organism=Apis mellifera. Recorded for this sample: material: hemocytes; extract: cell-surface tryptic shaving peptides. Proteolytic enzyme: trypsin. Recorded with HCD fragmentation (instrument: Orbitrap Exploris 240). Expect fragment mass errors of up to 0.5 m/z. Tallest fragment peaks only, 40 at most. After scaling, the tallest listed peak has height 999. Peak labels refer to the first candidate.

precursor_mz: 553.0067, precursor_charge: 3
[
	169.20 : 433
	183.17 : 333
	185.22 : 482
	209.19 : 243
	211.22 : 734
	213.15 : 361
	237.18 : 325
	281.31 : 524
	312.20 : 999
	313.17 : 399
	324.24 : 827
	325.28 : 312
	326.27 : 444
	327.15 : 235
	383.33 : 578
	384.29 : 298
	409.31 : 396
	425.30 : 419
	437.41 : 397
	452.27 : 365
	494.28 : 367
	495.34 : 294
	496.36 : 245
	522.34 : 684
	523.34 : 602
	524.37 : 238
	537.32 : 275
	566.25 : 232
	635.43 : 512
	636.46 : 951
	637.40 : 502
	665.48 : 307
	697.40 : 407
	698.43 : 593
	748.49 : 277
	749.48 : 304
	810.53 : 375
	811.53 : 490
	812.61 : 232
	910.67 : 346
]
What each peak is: 383.33 y3+ +HVK, 496.36 y4+ +I, 697.40 y6+ +SN, 810.53 y7+ +L, 312.20 b3+ +PVD, 409.31 b4+ +P, 522.34 b5+ +L, 635.43 b6+ +L, 748.49 b7+ +L, 169.20 a2+
Sequence: PVDPLLLVLSNIHVK (99%)
Modifications: none
Elemental formula: C78H133N19O20
Bond coverage: 9 of 14
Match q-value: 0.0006
Source protein: Hexamerin 70b (Hex70b, Q6J4Q1)
Organism: Apis mellifera
Precursor neutral mass: 1655.998 Da
Stretches of unproven order: P1-D3, S10-N11, H13-K15